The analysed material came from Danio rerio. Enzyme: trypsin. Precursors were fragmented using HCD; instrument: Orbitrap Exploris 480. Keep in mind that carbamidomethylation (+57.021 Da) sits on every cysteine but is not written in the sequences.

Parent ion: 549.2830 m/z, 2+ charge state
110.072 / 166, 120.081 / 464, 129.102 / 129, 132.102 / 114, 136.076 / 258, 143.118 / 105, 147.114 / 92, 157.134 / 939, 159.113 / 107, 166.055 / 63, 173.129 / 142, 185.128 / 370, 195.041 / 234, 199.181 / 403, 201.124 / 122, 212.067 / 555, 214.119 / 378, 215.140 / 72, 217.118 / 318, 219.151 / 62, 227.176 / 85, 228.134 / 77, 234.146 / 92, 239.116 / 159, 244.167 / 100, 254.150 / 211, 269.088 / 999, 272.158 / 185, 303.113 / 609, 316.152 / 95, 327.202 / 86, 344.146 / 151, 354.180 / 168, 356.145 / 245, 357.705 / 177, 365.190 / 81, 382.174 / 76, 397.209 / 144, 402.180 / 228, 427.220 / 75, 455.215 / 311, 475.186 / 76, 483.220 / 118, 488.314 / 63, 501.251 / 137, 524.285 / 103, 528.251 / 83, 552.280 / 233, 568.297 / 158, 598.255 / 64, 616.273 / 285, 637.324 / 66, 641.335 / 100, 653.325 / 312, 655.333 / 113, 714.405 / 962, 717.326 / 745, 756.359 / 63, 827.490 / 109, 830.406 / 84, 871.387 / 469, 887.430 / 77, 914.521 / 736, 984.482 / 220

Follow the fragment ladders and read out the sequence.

Since the precursor at m/z 549.2830 has charge 2+, its neutral mass is 1096.551 Da.

y ions, from the C-terminus, starting at water plus a proton (19.018):
y1 147.114: +128.096 = K
y2 234.146: +87.032 = S
y3 397.209: +163.063 = Y
y4 528.251: +131.042 = M
y5 641.335: +113.084 = L/I
y6 756.359: +115.024 = D
y7 871.387: +115.028 = D
y8 984.482: +113.095 = L/I
What remains between the final y ion and the whole peptide (MH+)? 113.08 = L/I

ILDDLMYSK, calculated mass 1096.547 Da, is the peptide that was matched. Telling L from I takes more than these masses.

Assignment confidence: 99%
Assignments:
y1	147.114
y2	234.146
y3	397.209
y4	528.251
y5	641.335
y6	756.359
y7	871.387
y8	984.482
b2	227.176
y1-H2O	129.102
y2-NH3	217.118
a2	199.181
Imm-Y	136.076